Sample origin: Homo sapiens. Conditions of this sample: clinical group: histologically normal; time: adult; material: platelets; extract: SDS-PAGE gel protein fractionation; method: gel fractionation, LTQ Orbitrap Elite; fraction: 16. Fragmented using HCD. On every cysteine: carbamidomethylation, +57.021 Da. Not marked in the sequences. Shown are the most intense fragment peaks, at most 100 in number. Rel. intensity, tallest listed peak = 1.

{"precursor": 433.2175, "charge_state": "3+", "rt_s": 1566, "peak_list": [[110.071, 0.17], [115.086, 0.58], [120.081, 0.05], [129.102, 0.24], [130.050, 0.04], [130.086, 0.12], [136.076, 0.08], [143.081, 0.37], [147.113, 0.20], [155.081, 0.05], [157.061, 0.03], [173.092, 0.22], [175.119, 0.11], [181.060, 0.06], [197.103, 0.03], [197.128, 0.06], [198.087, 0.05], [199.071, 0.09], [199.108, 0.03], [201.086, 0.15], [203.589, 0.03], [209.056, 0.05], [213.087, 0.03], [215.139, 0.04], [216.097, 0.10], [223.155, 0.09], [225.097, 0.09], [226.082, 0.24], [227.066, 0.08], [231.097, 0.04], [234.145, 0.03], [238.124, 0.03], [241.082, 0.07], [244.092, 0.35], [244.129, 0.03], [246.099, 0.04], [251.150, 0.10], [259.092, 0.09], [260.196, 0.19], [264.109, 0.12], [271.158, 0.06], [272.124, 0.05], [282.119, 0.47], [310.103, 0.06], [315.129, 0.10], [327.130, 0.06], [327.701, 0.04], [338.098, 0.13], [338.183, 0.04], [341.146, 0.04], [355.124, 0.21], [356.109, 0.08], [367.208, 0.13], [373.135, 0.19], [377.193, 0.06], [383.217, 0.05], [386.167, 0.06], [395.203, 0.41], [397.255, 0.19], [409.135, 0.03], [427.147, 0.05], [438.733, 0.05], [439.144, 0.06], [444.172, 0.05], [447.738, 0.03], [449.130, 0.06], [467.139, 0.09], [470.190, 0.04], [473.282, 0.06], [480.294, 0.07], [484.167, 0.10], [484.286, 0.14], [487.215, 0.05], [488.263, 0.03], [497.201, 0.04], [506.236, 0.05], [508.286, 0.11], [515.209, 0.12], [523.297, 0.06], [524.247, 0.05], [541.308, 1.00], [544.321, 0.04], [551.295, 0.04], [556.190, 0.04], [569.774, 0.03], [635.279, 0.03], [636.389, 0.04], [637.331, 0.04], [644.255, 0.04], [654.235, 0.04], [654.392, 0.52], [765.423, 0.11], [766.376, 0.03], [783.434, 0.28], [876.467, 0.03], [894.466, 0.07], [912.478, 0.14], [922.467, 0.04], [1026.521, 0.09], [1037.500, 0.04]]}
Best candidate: AAENEEIGSHIK - very strong
Modified residues: none
Theoretical neutral mass: 1296.6310 Da
Bond coverage: 10 of 11
From protein: Talin-1 (TLN1, Q9Y490)
Species: Homo sapiens
Assignments: 147.113 y1; 260.196 y2; 397.255 y3; 484.286 y4; 541.308 y5; 271.158 y5^2; 654.392 y6; 327.701 y6^2; 783.434 y7; 912.478 y8; 1026.521 y9; 143.081 b2; 272.124 b3; 386.167 b4; 515.209 b5; 644.255 b6; 129.102 y1-18; 130.086 y1-17; 523.297 y5-18; 765.423 y7-18; 383.217 y7-18^2; 894.466 y8-18; 447.738 y8-18^2; 569.774 y10-17^2; 497.201 b5-18; 115.086 a2; 244.129 a3; 487.215 a5; 173.092 int AE-28; 197.103 int SH-28; 201.086 int AE; 216.097 int EN-28; 223.155 int HI-28; 225.097 int SH; 226.082 int EN-18; 231.097 int EE-28; 241.082 int EE-18; 244.092 int EN; 251.150 int HI; 259.092 int EE; 264.109 int GSH-18; 282.119 int GSH; 315.129 int AEN; 338.183 int SHI; 355.124 int ENE-18; 373.135 int ENE; 395.203 int IGSH; 444.172 int AENE; 110.071 H immonium